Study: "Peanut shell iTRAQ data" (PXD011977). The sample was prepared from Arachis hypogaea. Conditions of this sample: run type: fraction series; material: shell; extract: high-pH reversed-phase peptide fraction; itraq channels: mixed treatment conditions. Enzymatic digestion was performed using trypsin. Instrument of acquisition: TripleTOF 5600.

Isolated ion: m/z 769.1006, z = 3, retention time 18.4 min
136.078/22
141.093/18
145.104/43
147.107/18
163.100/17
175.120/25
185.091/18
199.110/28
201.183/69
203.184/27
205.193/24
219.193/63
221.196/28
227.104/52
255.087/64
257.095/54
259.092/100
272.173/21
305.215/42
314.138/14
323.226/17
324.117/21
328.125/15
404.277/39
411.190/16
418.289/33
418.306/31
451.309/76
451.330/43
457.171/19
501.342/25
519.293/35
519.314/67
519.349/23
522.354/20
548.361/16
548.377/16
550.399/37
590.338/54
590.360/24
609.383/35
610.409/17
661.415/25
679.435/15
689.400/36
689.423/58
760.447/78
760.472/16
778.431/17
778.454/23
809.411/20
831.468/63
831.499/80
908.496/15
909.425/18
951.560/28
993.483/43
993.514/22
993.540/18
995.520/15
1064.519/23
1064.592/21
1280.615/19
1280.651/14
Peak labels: 451.31 [y1]; 550.40 [y2]; 679.44 [y3]; 951.56 [y6]; 689.40 [y10²⁺]; 404.28 [b1]; 519.31 [b2]; 590.34 [b3]; 689.42 [b4]; 760.45 [b5]; 831.50 [b6]; 661.42 [y3-H2O]; 314.14 [internal SPE]; 411.19 [internal PSPE]; 305.22 [whole tag]
Candidate sequences:
* (+304.21)-VDAVAAPSPEINSAEVK(+304.21) (0.99)
Mods: an iTRAQ 8-plex tag on the N-terminus and an iTRAQ 8-plex tag on K17 | Calculated mass: 2304.2786 Da | Precursor error: +0.6 ppm | Cleavages seen: 11 of 16 | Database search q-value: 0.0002 | Protein match: Rhodanese domain-containing protein (Ahy_A06g027654, A0A445CPC8) | Species: Arachis hypogaea | Residues whose order the peaks leave open: S8-I11, N12-A14